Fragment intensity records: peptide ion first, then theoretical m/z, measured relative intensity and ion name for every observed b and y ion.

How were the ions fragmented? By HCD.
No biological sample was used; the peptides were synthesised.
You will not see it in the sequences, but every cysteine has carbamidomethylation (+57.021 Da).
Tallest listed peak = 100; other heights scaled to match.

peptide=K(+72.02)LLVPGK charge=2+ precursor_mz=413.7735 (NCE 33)
147.113 / 11 y1
204.134 / 16 y2
301.187 / 100 y3
314.207 / 19 b2
400.255 / 8 y4
427.292 / 22 b3
513.340 / 4 y5
526.360 / 2 b4
626.424 / 4 y6

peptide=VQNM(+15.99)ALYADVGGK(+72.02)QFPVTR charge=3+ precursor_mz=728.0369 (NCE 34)
175.119 / 95 y1
228.134 / 14 b2
276.167 / 15 y2
472.288 / 96 y4
489.213 / 11 b4
619.356 / 67 y5
673.334 / 35 b6
747.415 / 65 y6
836.397 / 17 b7
947.531 / 10 y7
1004.552 / 22 y8
1061.574 / 100 y9
1160.642 / 13 y10

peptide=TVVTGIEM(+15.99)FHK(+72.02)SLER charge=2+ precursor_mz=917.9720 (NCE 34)
175.119 / 70 y1
201.123 / 100 b2
300.192 / 27 b3
401.239 / 13 b4
504.278 / 23 y4
704.394 / 25 y5
717.856 / 10 y11 2+
768.380 / 33 y12 2+
817.914 / 14 y13 2+
841.453 / 36 y6
988.521 / 24 y7
1135.556 / 19 y8
1264.599 / 26 y9
1434.705 / 17 y11
1535.752 / 24 y12

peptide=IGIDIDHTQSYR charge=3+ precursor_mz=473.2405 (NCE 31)
171.113 / 29 b2
175.119 / 36 y1
284.197 / 2 b3
327.664 / 1 y5 2+
338.182 / 5 y2
396.193 / 20 y6 2+
399.224 / 8 b4
425.214 / 10 y3
453.707 / 15 y7 2+
510.249 / 26 y8 2+
512.308 / 1 b5
553.273 / 11 y4
567.762 / 58 y9 2+
624.304 / 28 y10 2+
627.335 / 1 b6
652.815 / 100 y11 2+
654.321 / 35 y5
791.379 / 23 y6
865.441 / 1 b8
906.406 / 25 y7
1019.490 / 6 y8
1134.517 / 14 y9

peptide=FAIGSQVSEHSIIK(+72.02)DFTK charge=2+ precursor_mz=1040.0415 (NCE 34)
147.113 / 43 y1
219.113 / 97 b2
248.160 / 72 y2
332.197 / 15 b3
389.218 / 11 b4
395.229 / 71 y3
476.250 / 14 b5
510.256 / 67 y4
572.275 / 6 b11 2+
580.819 / 6 y9 2+
604.309 / 15 b6
703.377 / 6 b7
710.372 / 94 y5
738.391 / 7 y12 2+
823.456 / 71 y6
845.936 / 13 y14 2+
874.447 / 33 y15 2+
930.989 / 27 y16 2+
936.540 / 19 y7
966.507 / 14 y17 2+
1023.572 / 76 y8
1056.511 / 19 b10
1143.543 / 26 b11
1160.631 / 54 y9
1256.627 / 20 b12
1289.674 / 22 y10
1369.711 / 27 b13
1376.706 / 100 y11
1475.774 / 47 y12
1569.827 / 15 b14
1684.854 / 16 b15
1690.865 / 12 y14
1747.886 / 29 y15

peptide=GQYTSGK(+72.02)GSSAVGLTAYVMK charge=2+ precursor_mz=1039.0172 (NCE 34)
147.113 / 28 y1
186.087 / 100 b2
278.153 / 51 y2
349.151 / 24 b3
377.222 / 33 y3
450.198 / 11 b4
537.230 / 5 b5
540.285 / 43 y4
594.252 / 5 b6
611.322 / 29 y5
712.370 / 46 y6
794.368 / 9 b7
825.454 / 17 y7
850.910 / 4 b17 2+
882.475 / 60 y8
981.544 / 25 y9
1052.581 / 16 y10
1139.613 / 20 y11
1226.645 / 19 y12
1252.580 / 4 b13
1283.666 / 60 y13
1483.782 / 7 y14
1540.804 / 22 y15
1627.836 / 18 y16
1728.884 / 11 y17

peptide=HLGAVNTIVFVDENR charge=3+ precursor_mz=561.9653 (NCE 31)
175.119 / 31 y1
239.642 / 3 b5 2+
251.150 / 15 b2
289.162 / 12 y2
296.664 / 5 b6 2+
308.172 / 1 b3
316.654 / 2 y5 2+
347.188 / 25 b7 2+
379.209 / 18 b4
390.188 / 8 y6 2+
403.730 / 6 b8 2+
418.204 / 31 y3
439.722 / 3 y7 2+
453.264 / 3 b9 2+
478.277 / 19 b5
496.264 / 1 y8 2+
533.231 / 38 y4
592.320 / 32 b6
632.300 / 43 y5
693.368 / 73 b7
698.367 / 1 b13 2+
755.388 / 2 b14 2+
779.368 / 68 y6
806.452 / 23 b8
878.437 / 100 y7
905.520 / 15 b9
991.521 / 5 y8
1052.589 / 5 b10
1092.568 / 2 y9

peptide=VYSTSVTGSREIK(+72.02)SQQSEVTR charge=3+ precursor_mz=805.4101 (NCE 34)
175.119 / 13 y1
263.139 / 17 b2
276.167 / 3 y2
350.171 / 3 b3
375.235 / 4 y3
504.278 / 1 y4
591.310 / 6 y5
719.368 / 5 y6
810.421 / 4 y13 2+
838.932 / 20 y14 2+
847.427 / 2 y7
889.456 / 50 y15 2+
934.459 / 11 y8
938.990 / 27 y16 2+
982.506 / 39 y17 2+
1033.030 / 26 y18 2+
1076.546 / 100 y19 2+
1134.575 / 6 y9
1158.077 / 16 y20 2+
1280.648 / 2 b12

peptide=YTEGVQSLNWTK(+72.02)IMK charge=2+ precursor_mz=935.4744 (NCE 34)
147.113 / 35 y1
265.118 / 67 b2
278.153 / 58 y2
391.237 / 34 y3
394.161 / 9 b3
451.182 / 42 b4
550.251 / 12 b5
591.353 / 57 y4
678.309 / 5 b6
692.401 / 67 y5
803.419 / 5 y13 2+
878.480 / 48 y6
992.523 / 77 y7
1105.607 / 41 y8
1178.548 / 5 b10
1192.639 / 100 y9
1320.698 / 62 y10
1419.766 / 11 y11
1476.788 / 26 y12
1605.830 / 9 y13

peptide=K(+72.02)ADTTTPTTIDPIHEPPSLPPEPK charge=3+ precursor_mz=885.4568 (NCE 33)
147.113 / 19 y1
244.166 / 100 y2
272.160 / 29 b2
284.160 / 6 y5 2+
387.187 / 43 b3
470.261 / 9 y4
481.271 / 6 y9 2+
488.235 / 15 b4
567.314 / 84 y5
589.283 / 3 b5
614.322 / 9 y11 2+
680.398 / 3 y6
690.330 / 4 b6
719.390 / 8 y13 2+
883.970 / 4 y16 2+
961.535 / 81 y9
983.020 / 38 y18 2+
1033.544 / 15 y19 2+
1084.068 / 7 y20 2+
1090.578 / 13 y10
1192.105 / 13 y22 2+
1227.624 / 15 y23 2+
1227.637 / 15 y11
1437.774 / 25 y13
1552.801 / 11 y14
1665.885 / 4 y15

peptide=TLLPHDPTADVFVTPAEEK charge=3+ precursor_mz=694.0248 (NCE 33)
147.113 / 6 y1
203.103 / 1 y3 2+
215.139 / 38 b2
276.155 / 11 y2
287.148 / 7 y5 2+
328.223 / 5 b3
337.671 / 2 y6 2+
405.198 / 8 y3
438.235 / 2 b8 2+
476.235 / 6 y4
531.267 / 10 b10 2+
562.335 / 3 b5
573.288 / 100 y5
580.801 / 2 b11 2+
653.830 / 3 y12 2+
654.335 / 1 b12 2+
674.336 / 75 y6
677.362 / 16 b6
773.404 / 46 y7
774.414 / 19 b7
828.399 / 2 y15 2+
875.462 / 3 b8
876.926 / 2 y16 2+
920.472 / 44 y8
933.468 / 1 y17 2+
1019.541 / 5 y9
1061.526 / 67 b10
1134.568 / 3 y10
1160.595 / 30 b11
1205.605 / 1 y11
1307.663 / 11 b12
1403.705 / 5 y13
1406.731 / 1 b13
1518.732 / 1 y14

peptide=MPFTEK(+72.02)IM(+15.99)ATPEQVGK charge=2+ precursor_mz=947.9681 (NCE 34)
147.113 / 100 y1
204.134 / 37 y2
229.101 / 10 b2
303.203 / 25 y3
376.169 / 58 b3
431.261 / 15 y4
477.217 / 17 b4
657.357 / 79 y6
758.404 / 21 y7
806.375 / 24 b6
882.448 / 15 y15 2+
976.477 / 23 y9
1089.561 / 25 y10